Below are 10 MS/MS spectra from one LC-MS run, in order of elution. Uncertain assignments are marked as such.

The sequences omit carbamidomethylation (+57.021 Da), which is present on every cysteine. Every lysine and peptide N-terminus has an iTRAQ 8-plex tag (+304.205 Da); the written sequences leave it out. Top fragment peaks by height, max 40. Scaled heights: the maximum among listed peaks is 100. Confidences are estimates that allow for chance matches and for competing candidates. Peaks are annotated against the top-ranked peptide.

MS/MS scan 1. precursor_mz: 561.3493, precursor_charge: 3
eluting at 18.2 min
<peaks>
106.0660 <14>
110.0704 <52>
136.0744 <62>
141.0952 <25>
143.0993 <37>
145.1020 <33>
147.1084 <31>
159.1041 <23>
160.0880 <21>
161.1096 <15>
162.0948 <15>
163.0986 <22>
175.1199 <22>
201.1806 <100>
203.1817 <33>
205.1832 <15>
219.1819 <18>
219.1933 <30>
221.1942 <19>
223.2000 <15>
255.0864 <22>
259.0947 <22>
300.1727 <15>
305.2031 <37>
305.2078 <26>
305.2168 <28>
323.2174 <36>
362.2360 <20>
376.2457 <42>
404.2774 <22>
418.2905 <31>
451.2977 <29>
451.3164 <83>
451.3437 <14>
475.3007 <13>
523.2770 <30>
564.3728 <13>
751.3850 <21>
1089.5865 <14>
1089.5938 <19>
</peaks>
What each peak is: none
Top candidate: not identified
Neutral mass: 1681.026 Da

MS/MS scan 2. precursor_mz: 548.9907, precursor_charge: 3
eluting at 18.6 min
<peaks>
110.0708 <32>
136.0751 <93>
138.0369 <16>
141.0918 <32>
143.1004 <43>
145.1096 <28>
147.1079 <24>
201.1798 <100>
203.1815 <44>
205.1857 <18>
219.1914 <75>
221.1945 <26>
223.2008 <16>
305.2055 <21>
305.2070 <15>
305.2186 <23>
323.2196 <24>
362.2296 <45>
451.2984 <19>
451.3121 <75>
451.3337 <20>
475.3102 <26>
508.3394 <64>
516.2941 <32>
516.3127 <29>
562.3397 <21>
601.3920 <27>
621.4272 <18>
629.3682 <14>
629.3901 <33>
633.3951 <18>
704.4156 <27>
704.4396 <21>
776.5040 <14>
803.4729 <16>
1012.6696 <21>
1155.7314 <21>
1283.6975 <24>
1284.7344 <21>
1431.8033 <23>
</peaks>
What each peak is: none
Top candidate: no peptide assigned
Neutral mass: 1643.950 Da

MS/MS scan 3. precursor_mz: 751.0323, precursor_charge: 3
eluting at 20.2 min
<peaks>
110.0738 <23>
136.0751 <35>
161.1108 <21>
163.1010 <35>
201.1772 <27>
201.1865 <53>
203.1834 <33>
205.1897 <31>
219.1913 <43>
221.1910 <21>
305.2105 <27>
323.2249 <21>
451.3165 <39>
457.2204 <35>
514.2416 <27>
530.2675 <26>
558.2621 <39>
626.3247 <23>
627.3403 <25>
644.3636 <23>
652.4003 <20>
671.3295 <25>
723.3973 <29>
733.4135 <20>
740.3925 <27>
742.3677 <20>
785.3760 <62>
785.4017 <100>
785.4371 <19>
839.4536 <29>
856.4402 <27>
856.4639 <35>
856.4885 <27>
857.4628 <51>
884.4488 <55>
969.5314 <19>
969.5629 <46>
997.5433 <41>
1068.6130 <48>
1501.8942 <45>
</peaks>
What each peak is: none
Top candidate: unknown
Neutral mass: 2250.075 Da

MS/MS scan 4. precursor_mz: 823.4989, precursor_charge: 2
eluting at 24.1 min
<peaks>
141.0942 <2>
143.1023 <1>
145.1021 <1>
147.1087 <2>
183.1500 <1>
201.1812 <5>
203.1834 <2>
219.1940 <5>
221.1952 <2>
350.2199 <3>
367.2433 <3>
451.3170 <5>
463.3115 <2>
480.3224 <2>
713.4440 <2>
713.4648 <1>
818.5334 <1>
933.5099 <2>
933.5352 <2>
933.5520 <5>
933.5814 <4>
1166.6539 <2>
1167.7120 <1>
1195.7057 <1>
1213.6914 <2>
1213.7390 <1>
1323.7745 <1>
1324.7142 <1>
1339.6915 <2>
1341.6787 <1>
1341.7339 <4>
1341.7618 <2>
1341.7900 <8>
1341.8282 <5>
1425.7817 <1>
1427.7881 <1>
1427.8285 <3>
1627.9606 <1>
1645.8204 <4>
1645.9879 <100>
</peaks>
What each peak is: none
Top candidate: unassigned
Neutral mass: 1644.983 Da

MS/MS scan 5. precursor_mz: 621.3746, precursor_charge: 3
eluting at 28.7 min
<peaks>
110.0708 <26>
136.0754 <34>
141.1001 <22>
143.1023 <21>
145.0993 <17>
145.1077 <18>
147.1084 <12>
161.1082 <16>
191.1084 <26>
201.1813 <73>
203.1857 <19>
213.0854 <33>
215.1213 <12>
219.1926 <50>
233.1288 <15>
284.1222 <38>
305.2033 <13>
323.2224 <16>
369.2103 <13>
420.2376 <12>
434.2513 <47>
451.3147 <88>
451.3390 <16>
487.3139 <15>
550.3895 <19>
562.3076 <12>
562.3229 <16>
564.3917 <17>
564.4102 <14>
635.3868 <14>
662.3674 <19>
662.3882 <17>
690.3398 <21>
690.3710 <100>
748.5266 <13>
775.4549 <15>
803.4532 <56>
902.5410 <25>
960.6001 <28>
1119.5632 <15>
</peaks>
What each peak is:
mz,ion
451.3147,y1
564.4102,y2
748.5266,y4
960.6001,y6
434.2513,b1
562.3076,b3
690.3710,b4
803.4532,b5
902.5410,b6
775.4549,a5
284.1222,int. PDA
Top candidate: EAGQIVPDALLK (confidence 95%)
Chemical formula: C70[13C]14H144N20[15N]2O24
Neutral mass: 1861.102 Da

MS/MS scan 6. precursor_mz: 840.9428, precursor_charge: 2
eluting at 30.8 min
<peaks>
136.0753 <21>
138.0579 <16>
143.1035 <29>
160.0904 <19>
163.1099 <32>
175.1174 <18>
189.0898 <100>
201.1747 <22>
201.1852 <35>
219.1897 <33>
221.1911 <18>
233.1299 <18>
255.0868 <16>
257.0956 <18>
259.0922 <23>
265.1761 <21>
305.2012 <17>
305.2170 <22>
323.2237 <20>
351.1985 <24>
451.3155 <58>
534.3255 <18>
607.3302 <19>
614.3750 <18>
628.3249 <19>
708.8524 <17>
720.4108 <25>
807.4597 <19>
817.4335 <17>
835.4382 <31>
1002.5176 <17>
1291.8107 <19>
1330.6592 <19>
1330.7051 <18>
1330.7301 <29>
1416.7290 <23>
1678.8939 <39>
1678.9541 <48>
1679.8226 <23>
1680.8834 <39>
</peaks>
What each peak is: none
Top candidate: no peptide assigned
Neutral mass: 1679.871 Da

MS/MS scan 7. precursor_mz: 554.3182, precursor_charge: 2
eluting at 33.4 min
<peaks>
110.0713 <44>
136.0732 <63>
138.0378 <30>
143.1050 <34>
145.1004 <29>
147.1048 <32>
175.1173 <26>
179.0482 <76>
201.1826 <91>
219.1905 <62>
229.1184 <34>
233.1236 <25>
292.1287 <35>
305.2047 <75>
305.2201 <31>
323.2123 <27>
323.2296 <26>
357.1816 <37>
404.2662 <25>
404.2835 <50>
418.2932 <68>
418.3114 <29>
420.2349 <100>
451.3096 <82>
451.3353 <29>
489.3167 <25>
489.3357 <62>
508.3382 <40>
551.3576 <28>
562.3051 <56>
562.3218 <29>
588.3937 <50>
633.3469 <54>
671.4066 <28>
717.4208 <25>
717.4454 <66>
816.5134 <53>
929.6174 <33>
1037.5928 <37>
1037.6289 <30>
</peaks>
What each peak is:
mz,ion
179.0482,y1
292.1287,y2
418.2932,b1
489.3357,b2
588.3937,b3
717.4454,b4
816.5134,b5
Top candidate: LAVEVLC (confidence 90%)
Chemical formula: C42[13C]7H86N11[15N]O14S
Neutral mass: 1106.622 Da

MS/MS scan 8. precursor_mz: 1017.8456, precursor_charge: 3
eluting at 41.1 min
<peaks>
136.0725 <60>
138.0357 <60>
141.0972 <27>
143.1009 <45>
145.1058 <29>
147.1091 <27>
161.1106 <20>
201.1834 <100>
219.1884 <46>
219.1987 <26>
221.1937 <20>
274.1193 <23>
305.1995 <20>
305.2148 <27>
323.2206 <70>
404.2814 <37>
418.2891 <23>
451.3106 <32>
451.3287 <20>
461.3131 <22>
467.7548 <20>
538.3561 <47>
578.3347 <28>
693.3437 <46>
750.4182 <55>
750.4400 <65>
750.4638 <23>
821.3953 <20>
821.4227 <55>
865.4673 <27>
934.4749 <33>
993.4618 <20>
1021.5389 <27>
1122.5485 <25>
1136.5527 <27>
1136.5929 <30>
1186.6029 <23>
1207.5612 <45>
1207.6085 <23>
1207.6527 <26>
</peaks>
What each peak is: none
Top candidate: none found
Neutral mass: 3050.515 Da

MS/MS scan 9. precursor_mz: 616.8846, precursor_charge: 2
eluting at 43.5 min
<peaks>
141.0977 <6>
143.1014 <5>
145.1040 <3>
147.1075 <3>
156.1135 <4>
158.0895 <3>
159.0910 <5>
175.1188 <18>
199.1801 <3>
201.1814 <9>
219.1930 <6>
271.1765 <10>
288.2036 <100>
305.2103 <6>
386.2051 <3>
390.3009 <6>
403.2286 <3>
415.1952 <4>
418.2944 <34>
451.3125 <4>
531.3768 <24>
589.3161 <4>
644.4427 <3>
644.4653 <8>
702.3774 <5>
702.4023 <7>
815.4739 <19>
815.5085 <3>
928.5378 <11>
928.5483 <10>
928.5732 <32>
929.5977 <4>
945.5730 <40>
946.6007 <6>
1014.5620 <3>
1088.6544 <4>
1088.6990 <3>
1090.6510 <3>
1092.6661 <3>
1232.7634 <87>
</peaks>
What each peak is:
mz,ion
175.1188,y1
288.2036,y2
403.2286,y3
589.3161,y4
702.4023,y5
815.4739,y6
418.2944,b1
531.3768,b2
644.4653,b3
945.5730,b5
158.0895,y1-NH3
271.1765,y2-NH3
386.2051,y3-NH3
390.3009,a1
1232.7634,precursor
415.1952,int. IWD
159.0910,imm(W)
305.2103,tag ion
Top candidate: LIIWDLR (confidence 40%); LLIWDLR (confidence 40%)
Neutral mass: 1231.755 Da

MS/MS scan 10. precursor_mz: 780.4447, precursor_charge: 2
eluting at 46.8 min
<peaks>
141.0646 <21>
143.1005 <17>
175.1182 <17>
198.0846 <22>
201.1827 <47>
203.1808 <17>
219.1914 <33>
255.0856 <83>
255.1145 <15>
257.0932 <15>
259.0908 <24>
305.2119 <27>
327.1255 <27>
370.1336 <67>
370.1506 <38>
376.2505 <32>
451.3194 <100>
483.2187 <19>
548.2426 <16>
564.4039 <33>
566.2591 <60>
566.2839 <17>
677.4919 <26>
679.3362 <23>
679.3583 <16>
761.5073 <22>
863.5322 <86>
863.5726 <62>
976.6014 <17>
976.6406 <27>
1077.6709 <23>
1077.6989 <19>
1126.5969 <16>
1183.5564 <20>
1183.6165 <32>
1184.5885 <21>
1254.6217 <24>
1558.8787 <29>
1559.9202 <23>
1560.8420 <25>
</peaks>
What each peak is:
mz,ion
451.3194,y1
564.4039,y2
677.4919,y3
305.2119,tag ion
Top candidate: DYGNEILK (confidence 40%)
Neutral mass: 1558.875 Da

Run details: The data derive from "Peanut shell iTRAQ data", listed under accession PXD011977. The sample was prepared from Arachis hypogaea. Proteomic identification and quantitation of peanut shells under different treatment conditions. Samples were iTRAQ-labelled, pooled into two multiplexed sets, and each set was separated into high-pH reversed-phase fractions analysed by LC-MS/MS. The sample: run type: fraction series; material: shell; extract: high-pH reversed-phase peptide fraction; itraq channels: mixed treatment conditions. The proteins underwent trypsin digestion. Run on TripleTOF 5600.